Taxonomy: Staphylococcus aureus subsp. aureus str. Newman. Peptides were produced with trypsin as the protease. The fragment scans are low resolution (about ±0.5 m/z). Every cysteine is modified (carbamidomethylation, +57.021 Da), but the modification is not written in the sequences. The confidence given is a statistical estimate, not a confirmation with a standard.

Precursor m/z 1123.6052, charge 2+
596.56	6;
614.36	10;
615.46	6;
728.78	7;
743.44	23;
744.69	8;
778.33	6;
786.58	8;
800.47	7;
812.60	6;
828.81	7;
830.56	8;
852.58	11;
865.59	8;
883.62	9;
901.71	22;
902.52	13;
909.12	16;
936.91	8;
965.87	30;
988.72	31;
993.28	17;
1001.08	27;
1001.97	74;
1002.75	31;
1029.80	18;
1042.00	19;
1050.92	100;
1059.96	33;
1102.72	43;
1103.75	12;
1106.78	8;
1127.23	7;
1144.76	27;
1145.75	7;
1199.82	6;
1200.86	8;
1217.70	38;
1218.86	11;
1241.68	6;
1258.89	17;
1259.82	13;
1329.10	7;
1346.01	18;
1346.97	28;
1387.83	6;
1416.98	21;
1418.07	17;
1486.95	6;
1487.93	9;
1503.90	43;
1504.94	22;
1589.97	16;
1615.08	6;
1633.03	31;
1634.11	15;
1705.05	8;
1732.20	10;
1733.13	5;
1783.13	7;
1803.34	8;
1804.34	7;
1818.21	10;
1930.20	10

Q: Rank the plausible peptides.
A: KDSIAVESAKDNPYANLIAVK - 0.99

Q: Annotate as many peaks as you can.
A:
728.78 y7
988.72 y9 +PY
1102.72 y10 +N
1217.70 y11 +D
1346.01 y12 +K
1416.98 y13 +A
1503.90 y14 +S
1633.03 y15 +E
1732.20 y16 +V
1803.34 y17 +A
1059.96 y20^2 +DSI
614.36 b6
743.44 b7 +E
830.56 b8 +S
901.71 b9 +A
1029.80 b10 +K
1144.76 b11 +D
1258.89 b12 +N
1589.97 b15 +PYA
852.58 b16^2 +N
909.12 b17^2 +L
1930.20 b18 +I
965.87 b18^2
1199.82 y11-H2O
1200.86 y11-NH3
1486.95 y14-NH3
1615.08 y15-H2O
596.56 b6-H2O
812.60 b8-H2O
883.62 b9-H2O
1241.68 b12-NH3
1050.92 b20^2 or y20-H2O^2
902.52 b9 13C
1103.75 y10 13C
1145.75 b11 13C
1218.86 y11 13C
1259.82 b12 13C
1418.07 y13 13C
1504.94 y14 13C
1634.11 y15 13C
1733.13 y16 13C
1804.34 y17 13C

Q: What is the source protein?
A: Lipoprotein (NWMN_0782, A0A0H3K6X5), residues 216 to 236.

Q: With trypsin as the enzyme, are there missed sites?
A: Count: 2. Location: after K1 and K10.

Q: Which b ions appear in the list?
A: b6, b7, b8, b9, b10, b11, b12, b15, b16, b17 and b18.